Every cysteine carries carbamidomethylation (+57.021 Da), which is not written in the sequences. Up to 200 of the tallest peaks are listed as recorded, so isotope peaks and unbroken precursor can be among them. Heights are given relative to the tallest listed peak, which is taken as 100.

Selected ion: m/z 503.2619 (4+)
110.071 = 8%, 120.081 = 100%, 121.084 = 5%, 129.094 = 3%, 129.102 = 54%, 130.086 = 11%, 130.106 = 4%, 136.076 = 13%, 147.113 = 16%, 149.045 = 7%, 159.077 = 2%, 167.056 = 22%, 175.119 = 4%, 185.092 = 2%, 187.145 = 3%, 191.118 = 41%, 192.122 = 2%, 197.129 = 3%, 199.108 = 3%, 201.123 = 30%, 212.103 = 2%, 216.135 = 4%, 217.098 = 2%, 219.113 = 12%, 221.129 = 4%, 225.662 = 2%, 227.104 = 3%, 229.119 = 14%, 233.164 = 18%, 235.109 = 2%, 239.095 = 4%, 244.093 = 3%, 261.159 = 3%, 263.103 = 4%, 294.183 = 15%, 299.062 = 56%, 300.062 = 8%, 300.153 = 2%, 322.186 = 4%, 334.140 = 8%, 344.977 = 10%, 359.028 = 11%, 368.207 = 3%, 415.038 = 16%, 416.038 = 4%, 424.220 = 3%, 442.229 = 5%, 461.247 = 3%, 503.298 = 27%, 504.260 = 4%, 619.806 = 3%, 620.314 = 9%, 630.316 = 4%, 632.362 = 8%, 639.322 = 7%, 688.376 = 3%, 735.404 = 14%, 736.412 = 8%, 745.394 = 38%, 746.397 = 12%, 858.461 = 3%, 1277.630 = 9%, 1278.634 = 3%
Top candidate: AFDLASKPEGTGTPTKDFK (0.90)
Modified residues: none
Matched intensity: 45%
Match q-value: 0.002
Protein match: NAD(P)-binding domain-containing protein (LOC101253410, A0A3Q7I008)
Species: Solanum lycopersicum
Ion assignments:
  120.08 imm(F)
  129.10 y1-H2O
  191.12 a2
  147.11 y1
  294.18 y2
  735.40 y6
  219.11 b2
  130.09 y1-NH3
  1277.63 y12
  334.14 b3
  736.41 y6 iso1
  639.32 y12++
  442.23 int. SKPE
  121.08 imm(F) iso1
  630.32 y12-H2O++
  130.11 y1-H2O iso1
  368.21 y6++
  1278.63 y12 iso1
  300.15 int. DLA
  192.12 a2 iso1

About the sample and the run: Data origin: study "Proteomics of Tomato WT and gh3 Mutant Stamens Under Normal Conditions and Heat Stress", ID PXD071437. Sample origin: Solanum lycopersicum. The sample: strain: Micro-Tom; material: stamens from 10 mm floral buds. Peptides were generated by digestion with trypsin. Instrument: Q Exactive.